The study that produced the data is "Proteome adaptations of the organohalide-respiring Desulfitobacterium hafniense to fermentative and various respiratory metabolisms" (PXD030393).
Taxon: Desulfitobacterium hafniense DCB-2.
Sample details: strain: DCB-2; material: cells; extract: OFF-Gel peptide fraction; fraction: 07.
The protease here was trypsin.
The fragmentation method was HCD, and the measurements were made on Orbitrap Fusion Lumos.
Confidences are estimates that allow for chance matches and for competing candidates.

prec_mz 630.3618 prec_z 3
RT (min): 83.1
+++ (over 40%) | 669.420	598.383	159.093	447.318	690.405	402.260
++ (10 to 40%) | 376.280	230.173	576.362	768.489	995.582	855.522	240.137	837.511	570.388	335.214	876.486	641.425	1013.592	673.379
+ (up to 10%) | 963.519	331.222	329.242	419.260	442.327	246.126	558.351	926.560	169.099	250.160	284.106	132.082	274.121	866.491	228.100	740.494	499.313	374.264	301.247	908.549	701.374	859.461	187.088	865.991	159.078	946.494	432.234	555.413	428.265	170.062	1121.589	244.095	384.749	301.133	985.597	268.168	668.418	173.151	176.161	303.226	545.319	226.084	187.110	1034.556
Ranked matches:
#1 [+229.1629]-TAPVAVSASWNEAK[+229.1629] (almost certain)
Modified residues: a TMT 6/10/11-plex tag on the N-terminus and a TMT 6/10/11-plex tag on K14
Elemental formula: C79[13C]8H139N19[15N]2O25
Monoisotopic mass: 1888.0460 Da
Error: +9.3 ppm
Matched intensity: 85%
Cleavages seen: 13 of 13
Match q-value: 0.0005
Source protein: Putative cell wall binding repeat 2-containing protein (Dhaf_4483, B8FWI6)
Position in protein: 345-358
Organism: Desulfitobacterium hafniense
Observed mass: 1888.064 Da
Termini: one end was not made by the enzyme
Assigned peaks: SA internal = 159.078 | imm W = 159.093 | AP internal = 169.099 | VS internal = 187.110 | NE-H2O internal = 226.084 | tag ion = 230.173 | NE internal = 244.095 | SW-CO internal = 246.126 | APV internal = 268.168 | SW internal = 274.121 | WN internal = 301.133 | a_1 = 303.226 | b_1 = 331.222 | a_2 = 374.264 | y_1 = 376.280 | b_2 = 402.260 | y_2 = 447.318 | b_3 = 499.313 | y_3-H2O = 558.351 | a_4 = 570.388 | y_3 = 576.362 | b_4 = 598.383 | a_5 = 641.425 | b_5 = 669.420 | y_4-NH3 = 673.379 | y_4 = 690.405 | a_6 = 740.494 | b_6 = 768.489 | b_7-H2O = 837.511 | b_7 = 855.522 | y_5-NH3 = 859.461 | y_5 = 876.486 | b_8-H2O = 908.549 | b_8 = 926.560 | y_6-NH3 = 946.494 | y_6 = 963.519 | a_9 = 985.597 | b_9-H2O = 995.582 | b_9 = 1013.592 | y_7 = 1034.556 | y_8 = 1121.589